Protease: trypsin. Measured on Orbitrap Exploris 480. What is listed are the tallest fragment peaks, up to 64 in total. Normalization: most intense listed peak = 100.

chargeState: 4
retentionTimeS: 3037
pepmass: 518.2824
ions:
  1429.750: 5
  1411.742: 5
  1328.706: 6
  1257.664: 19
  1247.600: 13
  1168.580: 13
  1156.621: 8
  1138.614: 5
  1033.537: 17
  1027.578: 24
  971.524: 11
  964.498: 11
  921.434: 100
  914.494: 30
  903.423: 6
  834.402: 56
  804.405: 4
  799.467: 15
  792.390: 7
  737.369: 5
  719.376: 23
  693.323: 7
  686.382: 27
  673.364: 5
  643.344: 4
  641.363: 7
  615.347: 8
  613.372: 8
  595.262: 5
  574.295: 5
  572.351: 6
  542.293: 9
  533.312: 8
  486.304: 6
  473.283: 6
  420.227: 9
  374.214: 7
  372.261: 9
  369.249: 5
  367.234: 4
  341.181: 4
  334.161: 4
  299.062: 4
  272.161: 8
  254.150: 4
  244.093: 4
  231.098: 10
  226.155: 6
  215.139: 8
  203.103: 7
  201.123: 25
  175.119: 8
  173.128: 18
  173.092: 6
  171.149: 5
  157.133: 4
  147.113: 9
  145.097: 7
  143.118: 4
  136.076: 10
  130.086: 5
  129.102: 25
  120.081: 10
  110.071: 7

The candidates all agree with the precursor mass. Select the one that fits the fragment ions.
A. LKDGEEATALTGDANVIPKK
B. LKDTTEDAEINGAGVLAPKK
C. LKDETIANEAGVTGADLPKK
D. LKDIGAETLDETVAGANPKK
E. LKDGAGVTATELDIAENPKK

Option E. Matched b and y ion counts: 2 for A, 2 for B, 2 for C, 3 for D and 14 for E.

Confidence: 99%
Assignments:
ion	m/z
y1	147.113
y3	372.261
y4	486.304
y5	615.347
y6	686.382
y7	799.467
y9	1027.578
y11	1257.664
y12	1328.706
y13	1429.750
b6	542.293
b7	641.363
b10	914.494
b12	1156.621
y1-18	129.102
y1-17	130.086
y13-18	1411.742
b12-18	1138.614
b15-18^2+	719.376
internal-DGA	244.093
internal-VTA-18	254.150
internal-VTA	272.161